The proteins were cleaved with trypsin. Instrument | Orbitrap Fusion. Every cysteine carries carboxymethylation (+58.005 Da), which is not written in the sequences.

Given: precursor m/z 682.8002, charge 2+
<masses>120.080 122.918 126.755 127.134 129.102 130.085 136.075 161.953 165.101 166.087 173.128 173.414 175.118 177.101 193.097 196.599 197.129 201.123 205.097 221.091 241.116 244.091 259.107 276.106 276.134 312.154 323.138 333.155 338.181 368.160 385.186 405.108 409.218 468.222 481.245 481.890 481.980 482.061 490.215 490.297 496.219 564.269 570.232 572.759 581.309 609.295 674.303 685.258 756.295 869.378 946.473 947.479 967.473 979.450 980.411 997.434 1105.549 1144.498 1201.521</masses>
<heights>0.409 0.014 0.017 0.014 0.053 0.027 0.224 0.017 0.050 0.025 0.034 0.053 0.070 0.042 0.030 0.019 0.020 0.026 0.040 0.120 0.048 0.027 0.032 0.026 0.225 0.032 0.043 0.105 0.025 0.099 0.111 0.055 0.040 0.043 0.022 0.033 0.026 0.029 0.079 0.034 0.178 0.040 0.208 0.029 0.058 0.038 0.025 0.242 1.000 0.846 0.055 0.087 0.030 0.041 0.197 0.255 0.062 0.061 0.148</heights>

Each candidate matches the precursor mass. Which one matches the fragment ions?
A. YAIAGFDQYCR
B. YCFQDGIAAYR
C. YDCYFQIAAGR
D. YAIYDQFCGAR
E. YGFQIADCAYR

Option E.

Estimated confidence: almost certain
Fragment matches:
- 120.080: F immonium
- 136.075: Y immonium
- 175.118: y1
- 177.101: internal-GF-CO
- 193.097: a2
- 205.097: internal-GF
- 221.091: b2
- 276.134: internal-FQ
- 333.155: internal-GFQ
- 338.181: y2
- 368.160: b3
- 409.218: y3
- 468.222: a4
- 490.215: y8-H2O 2+
- 496.219: b4
- 570.232: y4
- 572.759: y9 2+
- 581.309: a5
- 609.295: b5
- 685.258: y5
- 756.295: y6
- 869.378: y7
- 980.411: y8-NH3
- 997.434: y8
- 1144.498: y9
- 1201.521: y10